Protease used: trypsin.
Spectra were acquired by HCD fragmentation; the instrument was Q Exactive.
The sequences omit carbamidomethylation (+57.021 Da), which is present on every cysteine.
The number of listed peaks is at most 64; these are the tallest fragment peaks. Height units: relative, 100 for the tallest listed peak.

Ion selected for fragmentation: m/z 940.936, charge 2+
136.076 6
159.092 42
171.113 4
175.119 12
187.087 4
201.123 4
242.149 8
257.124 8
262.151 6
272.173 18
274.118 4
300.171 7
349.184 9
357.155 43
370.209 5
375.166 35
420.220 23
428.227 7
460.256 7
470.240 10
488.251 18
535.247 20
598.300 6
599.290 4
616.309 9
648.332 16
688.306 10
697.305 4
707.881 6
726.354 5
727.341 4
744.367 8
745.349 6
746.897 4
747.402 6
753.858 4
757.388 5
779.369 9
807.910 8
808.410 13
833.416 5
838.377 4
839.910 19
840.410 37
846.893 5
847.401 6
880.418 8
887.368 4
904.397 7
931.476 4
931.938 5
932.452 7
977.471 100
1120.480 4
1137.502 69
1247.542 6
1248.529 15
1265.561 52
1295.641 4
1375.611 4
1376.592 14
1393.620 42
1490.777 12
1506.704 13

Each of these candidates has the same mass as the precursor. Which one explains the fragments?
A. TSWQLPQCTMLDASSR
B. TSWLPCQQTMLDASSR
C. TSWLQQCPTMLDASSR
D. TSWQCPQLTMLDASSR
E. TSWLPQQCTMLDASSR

C

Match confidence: near certain, 99%
Identified fragments: 159.092: imm. W, 175.119: y1, 242.149: internal LQ, 257.124: internal QQ, 262.151: y2, 272.173: internal WL-CO, 274.118: internal SW, 300.171: internal WL, 349.184: y3, 357.155: b3-H2O, 370.209: internal LQQ, 375.166: b3, 420.220: y4, 428.227: internal WLQ, 460.256: a4, 470.240: b4-H2O, 488.251: b4, 535.247: y5, 598.300: b5-H2O, 616.309: b5, 648.332: y6, 688.306: y12-H2O++, 726.354: b6-H2O, 727.341: b6-NH3, 744.367: b6, 745.349: y13-NH3++, 753.858: y13++, 779.369: y7, 838.377: y14-NH3++, 846.893: y14++, 847.401: y14++ 13C, 880.418: y8, 887.368: b7-NH3, 904.397: b7, 931.938: precursor-H2O++, 977.471: y9, 1120.480: y10-NH3, 1137.502: y10, 1247.542: y11-H2O, 1248.529: y11-NH3, 1265.561: y11, 1375.611: y12-H2O, 1376.592: y12-NH3, 1393.620: y12, 1506.704: y13